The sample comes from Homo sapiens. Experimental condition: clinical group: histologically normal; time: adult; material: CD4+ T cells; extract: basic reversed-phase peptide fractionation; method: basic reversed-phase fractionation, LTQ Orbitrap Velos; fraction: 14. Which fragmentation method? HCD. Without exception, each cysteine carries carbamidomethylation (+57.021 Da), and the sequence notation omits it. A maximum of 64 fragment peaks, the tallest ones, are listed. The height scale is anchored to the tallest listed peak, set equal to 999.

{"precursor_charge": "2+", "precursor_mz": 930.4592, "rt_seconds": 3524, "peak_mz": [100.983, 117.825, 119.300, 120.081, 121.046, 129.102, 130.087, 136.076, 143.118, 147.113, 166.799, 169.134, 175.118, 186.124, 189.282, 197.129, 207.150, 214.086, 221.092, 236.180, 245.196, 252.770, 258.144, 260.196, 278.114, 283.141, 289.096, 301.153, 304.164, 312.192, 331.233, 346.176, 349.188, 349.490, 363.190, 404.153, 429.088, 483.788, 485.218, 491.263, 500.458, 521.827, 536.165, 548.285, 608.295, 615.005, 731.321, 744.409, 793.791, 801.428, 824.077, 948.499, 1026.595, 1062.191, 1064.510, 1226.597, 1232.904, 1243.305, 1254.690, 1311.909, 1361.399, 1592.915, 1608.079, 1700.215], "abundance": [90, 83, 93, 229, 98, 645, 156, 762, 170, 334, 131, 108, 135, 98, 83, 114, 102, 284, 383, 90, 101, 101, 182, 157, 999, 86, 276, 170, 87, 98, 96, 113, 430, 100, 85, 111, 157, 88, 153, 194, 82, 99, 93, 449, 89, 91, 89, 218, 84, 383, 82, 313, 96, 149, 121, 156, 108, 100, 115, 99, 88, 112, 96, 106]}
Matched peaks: 147.113: y1 | 260.196: y2 | 331.233: y3 | 491.263: y4 | 548.285: y5 | 744.409: y7 | 801.428: y8 | 948.499: y9 | 1226.597: y11 | 221.092: b2 | 278.114: b3 | 129.102: y1-18 | 130.087: y1-17 | 169.134: internal PV-28 | 197.129: internal PV | 258.144: internal SGL | 289.096: internal GCA | 301.153: internal GGVS | 485.218: internal PVGCA | 120.081: Imm-F | 136.076: Imm-Y
Peptide call: YGGVSGLYDFGPVGCALK
Match confidence: high
Mods: only the fixed ones
Formula: C85H126N20O25S
Calculated mass: 1858.8924 Da
Precursor mass error: +6.2 ppm
Bonds covered: 11 of 17
Taxon: Homo sapiens
Precursor neutral mass: 1858.904 Da